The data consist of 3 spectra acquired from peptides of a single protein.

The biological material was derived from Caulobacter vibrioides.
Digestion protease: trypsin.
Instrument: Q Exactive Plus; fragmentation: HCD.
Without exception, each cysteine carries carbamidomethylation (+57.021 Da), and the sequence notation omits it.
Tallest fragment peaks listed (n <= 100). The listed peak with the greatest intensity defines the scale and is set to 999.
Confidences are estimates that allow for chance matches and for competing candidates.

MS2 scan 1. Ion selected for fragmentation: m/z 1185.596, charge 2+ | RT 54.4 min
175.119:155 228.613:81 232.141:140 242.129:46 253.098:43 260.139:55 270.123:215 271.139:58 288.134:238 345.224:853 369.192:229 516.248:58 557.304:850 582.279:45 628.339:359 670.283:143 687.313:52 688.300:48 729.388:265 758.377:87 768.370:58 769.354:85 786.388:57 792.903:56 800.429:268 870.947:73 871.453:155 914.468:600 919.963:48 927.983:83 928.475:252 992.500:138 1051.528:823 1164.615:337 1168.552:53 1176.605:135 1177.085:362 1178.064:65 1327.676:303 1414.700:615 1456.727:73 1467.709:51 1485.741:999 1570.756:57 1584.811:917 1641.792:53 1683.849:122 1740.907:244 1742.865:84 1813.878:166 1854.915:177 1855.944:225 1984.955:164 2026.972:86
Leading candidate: WTVENGVVASYIHNATAPDLGR
Reliability: secure
Next best: none
Peak labels: 175.119 [y1+], 232.141 [y2+], 260.139 [a2+], 270.123 [b2-H2O+], 271.139 [internal NGV], 288.134 [b2+], 345.224 [y3+], 369.192 [b3-H2O+], 516.248 [b4+], 557.304 [y5+], 628.339 [y6+], 670.283 [b6-NH3+], 687.313 [b6+], 729.388 [y7+], 768.370 [b7-H2O+], 769.354 [b7-NH3+], 786.388 [b7+], 792.903 [y15++], 800.429 [y8+], 870.947 [y17++], 914.468 [y9+], 927.983 [y18++], 992.500 [y19++], 1051.528 [y10+], 1164.615 [y11+], 1176.605 [precursor-H2O++], 1177.085 [precursor-NH3++], 1327.676 [y12+], 1414.700 [y13+], 1456.727 [b13+], 1467.709 [y14-H2O+], 1485.741 [y14+], 1570.756 [b14+], 1584.811 [y15+], 1641.792 [b15+], 1683.849 [y16+], 1740.907 [y17+], 1742.865 [b16+], 1813.878 [b17+], 1854.915 [y18+]

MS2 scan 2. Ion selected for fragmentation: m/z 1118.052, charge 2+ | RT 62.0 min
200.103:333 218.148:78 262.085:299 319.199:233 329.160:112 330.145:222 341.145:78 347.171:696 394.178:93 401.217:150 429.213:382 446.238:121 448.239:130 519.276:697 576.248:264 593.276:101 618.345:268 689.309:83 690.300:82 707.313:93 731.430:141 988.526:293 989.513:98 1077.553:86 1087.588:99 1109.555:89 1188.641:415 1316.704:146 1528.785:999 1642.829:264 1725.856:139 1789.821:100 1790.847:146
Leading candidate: QAFVM(ox)NPDQTVEQLVAETAK
Reliability: secure
Next best: none
Peak labels: 200.103 [b2+], 218.148 [y2+], 262.085 [internal M(ox)N], 319.199 [y3+], 329.160 [b3-H2O+], 330.145 [b3-NH3+], 341.145 [internal PDQ], 347.171 [b3+], 394.178 [internal FVM(ox)], 429.213 [b4-NH3+], 446.238 [b4+], 448.239 [y4+], 519.276 [y5+], 576.248 [b5-NH3+], 593.276 [b5+], 618.345 [y6+], 689.309 [b6-H2O+], 707.313 [b6+], 731.430 [y7+], 988.526 [y9+], 1087.588 [y10+], 1188.641 [y11+], 1316.704 [y12+], 1528.785 [y14+], 1642.829 [y15+], 1725.856 [y16-CH4SO+]

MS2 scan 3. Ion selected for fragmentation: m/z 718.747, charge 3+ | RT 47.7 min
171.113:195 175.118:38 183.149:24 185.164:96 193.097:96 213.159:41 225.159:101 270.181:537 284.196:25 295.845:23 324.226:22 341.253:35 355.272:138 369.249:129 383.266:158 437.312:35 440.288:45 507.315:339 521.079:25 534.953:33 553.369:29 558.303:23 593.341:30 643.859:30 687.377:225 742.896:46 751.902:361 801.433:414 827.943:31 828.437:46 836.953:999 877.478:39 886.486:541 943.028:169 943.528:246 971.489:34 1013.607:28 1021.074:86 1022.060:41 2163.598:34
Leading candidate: IGVLVAVESTGDKAALRELGR
Reliability: secure
Next best: none
Peak labels: 171.113 [b2+], 175.118 [y1+], 185.164 [internal VL-CO], 213.159 [internal VL], 270.181 [b3+], 284.196 [internal LVA], 355.272 [a4+], 369.249 [internal GVLV], 383.266 [b4+], 507.315 [y9++], 553.369 [b6+], 593.341 [y11++], 643.859 [y12++], 687.377 [y13++], 742.896 [y14-H2O++], 751.902 [y14++], 801.433 [y15++], 827.943 [y16-H2O++], 828.437 [y16-NH3++], 836.953 [y16++], 877.478 [y17-H2O++], 886.486 [y17++], 943.028 [y18++], 943.528 [y18++ M+1], 1021.074 [y20++]

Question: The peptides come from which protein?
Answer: Elongation factor Ts (tsf, B8GWS2).

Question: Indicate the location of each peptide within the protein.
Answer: WTVENGVVASYIHNATAPDLGR (148-169), IGVLVAVESTGDKAALRELGR (170-190), QAFVMNPDQTVEQLVAETAK (255-274).

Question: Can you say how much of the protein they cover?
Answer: Out of 312 residues, 63; that is 20%.